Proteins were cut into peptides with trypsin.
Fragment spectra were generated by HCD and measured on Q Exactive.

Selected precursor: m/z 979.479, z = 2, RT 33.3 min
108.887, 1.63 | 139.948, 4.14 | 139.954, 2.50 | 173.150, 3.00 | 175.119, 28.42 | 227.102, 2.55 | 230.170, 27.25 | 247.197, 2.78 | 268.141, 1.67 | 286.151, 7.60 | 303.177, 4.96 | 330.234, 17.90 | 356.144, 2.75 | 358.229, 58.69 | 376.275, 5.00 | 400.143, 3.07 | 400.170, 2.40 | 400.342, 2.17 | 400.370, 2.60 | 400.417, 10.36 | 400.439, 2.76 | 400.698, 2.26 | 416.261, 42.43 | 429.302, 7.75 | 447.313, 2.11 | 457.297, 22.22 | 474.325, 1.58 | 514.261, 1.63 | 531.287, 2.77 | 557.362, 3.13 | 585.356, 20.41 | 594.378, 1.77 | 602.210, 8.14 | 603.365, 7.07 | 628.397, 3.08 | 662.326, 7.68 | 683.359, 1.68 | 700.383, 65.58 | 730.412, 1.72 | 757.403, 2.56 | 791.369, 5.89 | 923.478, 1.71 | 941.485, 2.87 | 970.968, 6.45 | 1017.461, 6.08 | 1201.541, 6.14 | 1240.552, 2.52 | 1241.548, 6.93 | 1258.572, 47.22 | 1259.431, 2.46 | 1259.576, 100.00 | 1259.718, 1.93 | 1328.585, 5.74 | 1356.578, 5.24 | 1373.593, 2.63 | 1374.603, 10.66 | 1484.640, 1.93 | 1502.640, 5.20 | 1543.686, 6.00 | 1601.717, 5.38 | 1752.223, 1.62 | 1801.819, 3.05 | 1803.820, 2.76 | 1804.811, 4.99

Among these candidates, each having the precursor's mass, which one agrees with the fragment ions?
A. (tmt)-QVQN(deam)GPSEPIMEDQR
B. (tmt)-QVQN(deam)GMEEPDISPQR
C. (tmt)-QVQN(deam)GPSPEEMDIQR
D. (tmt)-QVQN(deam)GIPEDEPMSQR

(C)
Totals of matched b and y ions: 13 for A, 11 for B, 16 for C and 10 for D.

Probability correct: 0.99
Peaks accounted for: 700.383 b4 | 358.229 b1 | 1258.572 y11 | 416.261 y3 | 175.119 y1 | 230.170 cleaved tag | 457.297 b2 | 585.356 b3 | 330.234 a1 | 602.210 internal-PEEMD | 429.302 a2 | 662.326 y5 | 286.151 y2-NH3 | 1241.548 y11-NH3 | 970.968 prec-NH3++ | 1201.541 y10 | 1017.461 y8 | 791.369 y6 | 1356.578 y12-NH3 | 303.177 y2 | 557.362 a3 | 941.485 b7 | 531.287 y4 | 356.144 internal-PEE | 1373.593 y12 | 757.403 b5 | 227.102 internal-PE | 1240.552 y11-H2O | 1484.640 y13-NH3 | 923.478 b7-H2O | 683.359 b4-NH3 | 514.261 y4-NH3